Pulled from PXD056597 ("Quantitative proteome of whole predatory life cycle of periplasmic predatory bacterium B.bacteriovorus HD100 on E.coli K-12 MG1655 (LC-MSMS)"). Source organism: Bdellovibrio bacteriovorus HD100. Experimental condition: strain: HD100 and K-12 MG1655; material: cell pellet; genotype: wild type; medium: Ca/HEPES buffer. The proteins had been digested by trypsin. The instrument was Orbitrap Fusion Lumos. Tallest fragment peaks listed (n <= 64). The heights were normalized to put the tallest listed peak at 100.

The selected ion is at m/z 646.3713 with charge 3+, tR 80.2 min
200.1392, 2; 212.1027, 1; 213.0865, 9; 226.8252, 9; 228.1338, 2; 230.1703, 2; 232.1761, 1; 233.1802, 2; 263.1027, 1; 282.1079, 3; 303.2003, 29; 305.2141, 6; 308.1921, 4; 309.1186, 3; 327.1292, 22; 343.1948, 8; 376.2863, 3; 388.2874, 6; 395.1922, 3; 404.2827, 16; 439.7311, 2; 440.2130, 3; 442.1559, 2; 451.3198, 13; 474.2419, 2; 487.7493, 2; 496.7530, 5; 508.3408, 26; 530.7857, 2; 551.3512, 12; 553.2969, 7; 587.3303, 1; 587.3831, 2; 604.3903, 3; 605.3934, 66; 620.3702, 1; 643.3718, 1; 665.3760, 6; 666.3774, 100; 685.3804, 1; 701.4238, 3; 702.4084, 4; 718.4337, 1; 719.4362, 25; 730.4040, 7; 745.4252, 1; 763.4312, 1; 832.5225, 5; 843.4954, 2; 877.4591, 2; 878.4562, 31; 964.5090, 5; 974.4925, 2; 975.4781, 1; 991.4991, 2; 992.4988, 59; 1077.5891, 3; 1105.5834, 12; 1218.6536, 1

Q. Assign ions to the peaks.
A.
b3: 666.3774
y3: 605.3934
b6: 992.4988
b5: 878.4562
y3++: 303.2003
y2: 508.3408
y4: 719.4362
int PDN: 327.1292
b1: 404.2827
y1: 451.3198
b2: 551.3512
b7: 1105.5834
int DP: 213.0865
int PDNII: 553.2969
whole tag: 305.2141
y5: 832.5225
a6: 964.5090
y4-NH3: 702.4084
a1: 376.2863
int PDNI: 440.2130
a7: 1077.5891
y4-H2O: 701.4238
int NI: 228.1338
int DPDN: 442.1559
int NI-CO: 200.1392
b6-H2O: 974.4925
y3-H2O: 587.3831
b4: 763.4312
b6-NH3: 975.4781
b4-H2O: 745.4252
int FD: 263.1027
int NP: 212.1027

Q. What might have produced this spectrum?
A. (tmtpro)-VFDPDNIINPGK(tmtpro), 99%

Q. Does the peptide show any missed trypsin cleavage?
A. No.

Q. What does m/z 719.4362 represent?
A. The ion observed at m/z 719.4362 is y4. It represents the last 4 residues (NPGK), charge 1+.

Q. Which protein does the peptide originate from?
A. Oxidoreductase (Bd2890, Q6MJ93), residues 448 to 459.